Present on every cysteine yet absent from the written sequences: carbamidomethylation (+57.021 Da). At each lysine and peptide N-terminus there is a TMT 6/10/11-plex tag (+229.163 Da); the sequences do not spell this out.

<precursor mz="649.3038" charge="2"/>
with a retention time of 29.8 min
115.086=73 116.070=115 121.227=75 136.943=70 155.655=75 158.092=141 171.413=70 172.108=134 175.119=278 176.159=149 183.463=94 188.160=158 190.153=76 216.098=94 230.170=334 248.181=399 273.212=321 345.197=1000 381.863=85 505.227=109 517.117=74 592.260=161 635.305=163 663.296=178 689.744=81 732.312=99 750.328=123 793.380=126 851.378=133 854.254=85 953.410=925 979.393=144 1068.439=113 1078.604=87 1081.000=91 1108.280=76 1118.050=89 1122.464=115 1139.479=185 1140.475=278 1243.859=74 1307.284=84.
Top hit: N(deam)CSASTSQGR, 99%
Intensity explained: 53%
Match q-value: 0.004
Protein: ADP-ribosylation factor-like protein 6-interacting protein 4 (ARL6IP4, Q66PJ3)
Residues: 35-44
Organism: Homo sapiens
Stretches of unproven order: S7-G9
Matched peaks: y1 = 175.119; y6 = 635.305; y8 = 793.380; y9 = 953.410; b1 = 345.197; b2 = 505.227; b3 = 592.260; b4 = 663.296; b5 = 750.328; b6 = 851.378; y1-NH3 = 158.092; b5-H2O = 732.312; internal-SQ = 216.098; cleaved tag = 230.170

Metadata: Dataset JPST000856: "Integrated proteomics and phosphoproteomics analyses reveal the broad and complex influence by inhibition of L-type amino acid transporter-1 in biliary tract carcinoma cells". In terms of species, the sample is from Homo sapiens. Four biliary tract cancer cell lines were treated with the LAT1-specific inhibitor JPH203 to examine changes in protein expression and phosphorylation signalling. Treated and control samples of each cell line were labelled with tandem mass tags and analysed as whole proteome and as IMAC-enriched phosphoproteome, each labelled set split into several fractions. Recorded for this sample: strain: KKU-100; material: biliary tract cancer cells; extract: whole proteome. Proteolytic enzyme: trypsin. The experiment used Q Exactive as its mass spectrometer.